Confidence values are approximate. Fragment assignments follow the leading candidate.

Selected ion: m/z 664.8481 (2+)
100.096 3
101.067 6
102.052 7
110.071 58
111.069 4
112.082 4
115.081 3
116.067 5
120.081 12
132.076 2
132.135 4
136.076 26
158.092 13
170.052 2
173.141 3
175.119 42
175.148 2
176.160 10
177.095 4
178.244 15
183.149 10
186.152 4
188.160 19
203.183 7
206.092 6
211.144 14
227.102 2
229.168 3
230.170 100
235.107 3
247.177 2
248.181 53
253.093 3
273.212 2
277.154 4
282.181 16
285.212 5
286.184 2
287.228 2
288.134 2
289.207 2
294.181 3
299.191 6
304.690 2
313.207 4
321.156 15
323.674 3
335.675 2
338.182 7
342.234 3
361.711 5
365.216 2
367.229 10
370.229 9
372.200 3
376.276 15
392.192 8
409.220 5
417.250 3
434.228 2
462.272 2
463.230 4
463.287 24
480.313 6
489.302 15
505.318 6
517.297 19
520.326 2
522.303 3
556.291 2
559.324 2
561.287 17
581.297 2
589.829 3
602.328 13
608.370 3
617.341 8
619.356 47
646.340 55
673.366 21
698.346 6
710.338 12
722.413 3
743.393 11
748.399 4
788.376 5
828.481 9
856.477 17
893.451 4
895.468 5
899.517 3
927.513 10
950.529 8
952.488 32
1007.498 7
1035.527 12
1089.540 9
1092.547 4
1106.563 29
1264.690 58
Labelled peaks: 120.081 (imm F), 136.076 (imm Y), 158.092 (y1-NH3), 175.119 (y1), 230.170 (whole tag), 282.181 (internal PLA), 321.156 (y2-NH3), 338.182 (y2), 370.229 (b2-CH4SO), 392.192 (y3-NH3), 409.220 (y3), 434.228 (b2), 517.297 (b3-CH4SO), 522.303 (y4), 581.297 (b3), 602.328 (y5-NH3), 619.356 (y5), 646.340 (b4-CH4SO), 710.338 (b4), 743.393 (b5-CH4SO), 748.399 (y6), 856.477 (b6-CH4SO), 895.468 (y7), 927.513 (b7-CH4SO), 952.488 (y8)
Call: (+229.16)-M(+15.99)GFEPLAYR
Chance of being right: 99%
Formula: C58[13C]4H94N13[15N]O16S | Precursor mass error: +1.4 ppm | Intensity explained: 44% | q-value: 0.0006 | From protein: 4-hydroxyphenylpyruvate dioxygenase (HPD, P32754) | Residues: 40-48 | Neutral mass: 1327.682 Da | Order taken from the database: none

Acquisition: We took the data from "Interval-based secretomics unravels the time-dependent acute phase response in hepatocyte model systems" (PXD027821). The sample was taken from Homo sapiens. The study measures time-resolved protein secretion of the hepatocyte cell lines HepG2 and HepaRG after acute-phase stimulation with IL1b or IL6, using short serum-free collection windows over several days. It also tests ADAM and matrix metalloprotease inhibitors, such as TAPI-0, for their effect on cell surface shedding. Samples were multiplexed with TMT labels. The enzyme used for digestion was trypsin. Analysis was carried out on Q Exactive.